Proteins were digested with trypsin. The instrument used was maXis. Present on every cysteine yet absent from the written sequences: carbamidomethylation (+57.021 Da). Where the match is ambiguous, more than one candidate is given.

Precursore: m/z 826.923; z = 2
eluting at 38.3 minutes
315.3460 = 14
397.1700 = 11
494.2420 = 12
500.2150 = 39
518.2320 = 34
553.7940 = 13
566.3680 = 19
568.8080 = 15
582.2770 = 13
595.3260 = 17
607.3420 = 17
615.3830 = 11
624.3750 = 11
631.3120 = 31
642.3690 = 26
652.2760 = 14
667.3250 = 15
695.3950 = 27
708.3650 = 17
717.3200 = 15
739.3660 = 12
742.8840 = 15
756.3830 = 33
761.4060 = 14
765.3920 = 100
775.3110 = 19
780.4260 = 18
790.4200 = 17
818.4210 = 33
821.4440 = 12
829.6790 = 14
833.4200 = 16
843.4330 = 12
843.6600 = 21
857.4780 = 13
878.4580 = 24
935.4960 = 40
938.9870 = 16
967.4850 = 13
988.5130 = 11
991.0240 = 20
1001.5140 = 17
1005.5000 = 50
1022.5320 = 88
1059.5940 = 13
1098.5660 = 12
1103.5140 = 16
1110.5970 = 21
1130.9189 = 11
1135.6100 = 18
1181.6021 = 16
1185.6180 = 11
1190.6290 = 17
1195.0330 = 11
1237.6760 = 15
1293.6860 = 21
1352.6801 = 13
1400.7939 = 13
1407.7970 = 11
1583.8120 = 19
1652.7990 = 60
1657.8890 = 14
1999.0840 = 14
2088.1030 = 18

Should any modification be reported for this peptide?
No reportable modification.

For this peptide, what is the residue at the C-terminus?
R, arginine.

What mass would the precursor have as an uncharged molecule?
Subtract 1.00728 from the m/z and multiply the result by 2: 1651.831 Da.

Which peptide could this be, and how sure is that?
- MDLGTLSGIGTLDGFR, 0.99

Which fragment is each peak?
494.2420 -> y4, 708.3650 -> y6, 765.3920 -> y7, 878.4580 -> y8, 935.4960 -> y9, 1022.5320 -> y10, 1135.6100 -> y11, 1293.6860 -> y13, 761.4060 -> y15++, 518.2320 -> b5, 631.3120 -> b6, 1005.5000 -> y10-NH3, 500.2150 -> b5-H2O, 818.4210 -> p-NH3++

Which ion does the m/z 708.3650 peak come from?
m/z: 708.3650 | Ion: y6 | Description: the last 6 residues (TLDGFR), charge 1+

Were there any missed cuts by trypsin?
Missed cleavages: none.

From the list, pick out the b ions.
b5 and b6.